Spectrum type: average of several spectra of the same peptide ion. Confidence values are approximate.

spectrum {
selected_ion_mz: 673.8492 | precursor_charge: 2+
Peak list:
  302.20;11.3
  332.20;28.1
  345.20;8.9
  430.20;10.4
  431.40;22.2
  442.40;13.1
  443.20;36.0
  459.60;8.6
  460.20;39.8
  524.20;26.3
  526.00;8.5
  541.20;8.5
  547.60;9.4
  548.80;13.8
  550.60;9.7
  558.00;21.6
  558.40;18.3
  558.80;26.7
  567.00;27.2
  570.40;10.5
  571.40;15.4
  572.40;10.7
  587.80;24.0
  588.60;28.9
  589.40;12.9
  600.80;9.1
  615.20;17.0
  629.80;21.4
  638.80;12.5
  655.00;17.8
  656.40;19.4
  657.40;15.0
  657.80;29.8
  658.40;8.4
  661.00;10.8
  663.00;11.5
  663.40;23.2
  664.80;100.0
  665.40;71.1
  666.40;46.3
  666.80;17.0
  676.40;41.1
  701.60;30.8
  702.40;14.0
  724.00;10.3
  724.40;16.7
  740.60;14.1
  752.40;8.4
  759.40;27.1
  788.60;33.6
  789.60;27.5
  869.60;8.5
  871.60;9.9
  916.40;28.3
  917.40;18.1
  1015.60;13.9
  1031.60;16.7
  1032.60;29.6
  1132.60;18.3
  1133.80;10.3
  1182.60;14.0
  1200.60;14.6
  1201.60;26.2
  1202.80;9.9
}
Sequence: TLTDQSLQQGQK
Est. probability: 0.99
Modified residues: none
Elemental formula: C55H95N17O22
Explained intensity: 38%
Bond coverage: 9 of 11
Residues whose order the peaks leave open: T1-L2, G10-Q11
Fragment matches: prec-H2O++ 664.80; y(4) 460.20; y(4)-NH3 443.20; y(7) 788.60; y(6) 701.60; y(8) 916.40; y(3) 332.20; y(10)++ 567.00; b(7) 759.40; b(4) 431.40; y(10) 1132.60; y(8) 13C 917.40; y(9) 1031.60; b(11) 1200.60; y(6) 13C 702.40; b(11)-H2O 1182.60; b(9) 1015.60; y(5)-H2O 570.40; b(5)-H2O 541.20

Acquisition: Origin (species): Danio rerio. Fragmentation was done with CID. The fragment scans are low resolution (about ±0.5 m/z).